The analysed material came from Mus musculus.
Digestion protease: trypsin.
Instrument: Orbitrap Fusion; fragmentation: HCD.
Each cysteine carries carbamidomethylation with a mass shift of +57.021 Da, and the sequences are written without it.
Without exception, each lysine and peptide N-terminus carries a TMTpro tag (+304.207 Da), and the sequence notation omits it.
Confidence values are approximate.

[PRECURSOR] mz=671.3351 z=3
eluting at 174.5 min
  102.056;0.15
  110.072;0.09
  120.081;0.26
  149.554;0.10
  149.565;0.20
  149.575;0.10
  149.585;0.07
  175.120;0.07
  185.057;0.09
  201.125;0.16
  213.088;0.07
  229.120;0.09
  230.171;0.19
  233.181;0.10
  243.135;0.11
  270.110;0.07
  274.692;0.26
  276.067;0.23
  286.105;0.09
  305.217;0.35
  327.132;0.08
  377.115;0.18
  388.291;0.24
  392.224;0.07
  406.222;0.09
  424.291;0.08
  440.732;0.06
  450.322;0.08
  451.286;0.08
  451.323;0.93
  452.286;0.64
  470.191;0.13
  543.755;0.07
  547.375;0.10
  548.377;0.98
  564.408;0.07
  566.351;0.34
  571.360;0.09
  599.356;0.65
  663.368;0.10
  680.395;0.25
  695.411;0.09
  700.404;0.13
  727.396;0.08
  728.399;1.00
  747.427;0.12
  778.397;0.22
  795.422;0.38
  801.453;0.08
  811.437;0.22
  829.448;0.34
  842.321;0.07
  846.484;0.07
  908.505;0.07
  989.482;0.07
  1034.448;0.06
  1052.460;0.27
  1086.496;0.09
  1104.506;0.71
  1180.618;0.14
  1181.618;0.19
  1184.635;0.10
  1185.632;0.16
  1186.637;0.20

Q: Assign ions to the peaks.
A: 102.056 [imm(E)]; 120.081 [imm(F)]; 201.125 [DL-CO internal]; 229.120 [DL internal]; 276.067 [CD internal]; 305.217 [whole tag]; 377.115 [TCD internal]; 424.291 [a1]; 451.323 [y1]; 452.286 [b1]; 566.351 [y2]; 571.360 [a2]; 599.356 [b2]; 663.368 [y3-NH3]; 680.395 [y3]; 700.404 [a3]; 728.399 [b3]; 778.397 [y4-NH3]; 795.422 [y4]; 801.453 [a4]; 811.437 [b4-H2O]; 829.448 [b4]; 908.505 [y5]; 989.482 [b5]; 1086.496 [b6-H2O]; 1104.506 [b6]

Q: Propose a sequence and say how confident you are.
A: FFETCDLDNDK - 99%

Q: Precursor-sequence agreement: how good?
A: The m/z should be 671.3357 in theory, so the error is -1.0 ppm.

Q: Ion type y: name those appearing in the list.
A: y1, y2, y3, y4 and y5.

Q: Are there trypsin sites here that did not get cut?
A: There are none.